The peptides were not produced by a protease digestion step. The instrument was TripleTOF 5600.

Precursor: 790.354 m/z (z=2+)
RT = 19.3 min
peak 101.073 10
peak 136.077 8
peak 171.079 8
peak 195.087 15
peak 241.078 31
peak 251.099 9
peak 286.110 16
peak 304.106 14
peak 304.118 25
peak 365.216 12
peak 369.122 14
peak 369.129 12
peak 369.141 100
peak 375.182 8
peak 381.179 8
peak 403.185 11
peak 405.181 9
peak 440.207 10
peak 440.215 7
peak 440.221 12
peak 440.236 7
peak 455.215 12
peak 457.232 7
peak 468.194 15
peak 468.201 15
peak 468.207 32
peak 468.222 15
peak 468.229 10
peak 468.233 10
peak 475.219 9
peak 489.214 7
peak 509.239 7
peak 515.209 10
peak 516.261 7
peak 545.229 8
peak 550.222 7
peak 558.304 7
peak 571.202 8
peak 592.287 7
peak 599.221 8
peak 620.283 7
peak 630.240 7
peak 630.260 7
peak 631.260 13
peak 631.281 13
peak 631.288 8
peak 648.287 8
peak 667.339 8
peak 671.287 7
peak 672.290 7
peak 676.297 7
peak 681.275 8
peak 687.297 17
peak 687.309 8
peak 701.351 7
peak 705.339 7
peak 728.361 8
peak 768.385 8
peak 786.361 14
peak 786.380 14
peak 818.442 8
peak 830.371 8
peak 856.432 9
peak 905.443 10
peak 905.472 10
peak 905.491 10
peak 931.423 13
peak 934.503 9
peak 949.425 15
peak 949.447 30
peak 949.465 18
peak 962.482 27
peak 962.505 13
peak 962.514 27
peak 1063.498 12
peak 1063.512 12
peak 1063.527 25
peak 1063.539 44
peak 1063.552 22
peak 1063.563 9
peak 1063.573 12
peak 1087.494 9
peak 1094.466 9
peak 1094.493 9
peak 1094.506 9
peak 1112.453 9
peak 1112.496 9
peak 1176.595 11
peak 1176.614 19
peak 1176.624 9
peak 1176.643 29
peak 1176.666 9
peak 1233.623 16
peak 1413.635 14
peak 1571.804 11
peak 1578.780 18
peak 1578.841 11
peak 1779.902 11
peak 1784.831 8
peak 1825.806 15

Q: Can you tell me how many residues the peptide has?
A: 14 amino acid residues.

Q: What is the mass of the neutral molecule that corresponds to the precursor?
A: Take the m/z, subtract 1.00728, multiply what remains by 2, and you get 1578.693 Da.

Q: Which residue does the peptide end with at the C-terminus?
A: Threonine, i.e. T.

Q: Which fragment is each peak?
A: 136.077 is Imm-Y, 241.078 is b2, 369.141 is b3, 440.215 is a4, 468.207 is b4, 475.219 is y9^2, 631.281 is b5, 671.287 is b12-18^2, 687.309 is y7, 786.380 is y8, 931.423 is y9-18, 949.447 is y9, 1087.494 is b9, 1094.493 is y10-18, 1112.496 is y10

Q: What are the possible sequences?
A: [-17.0265]-QEQVYYVGHSQGTT
Probability correct: 0.99

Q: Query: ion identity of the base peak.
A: mz=369.141; ion=b3; description=the first 3 residues (QEQ), charge 1+

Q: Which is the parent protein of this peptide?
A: Lysosomal acid lipase/cholesteryl ester hydrolase (LIPA, P38571), residues 165 to 178.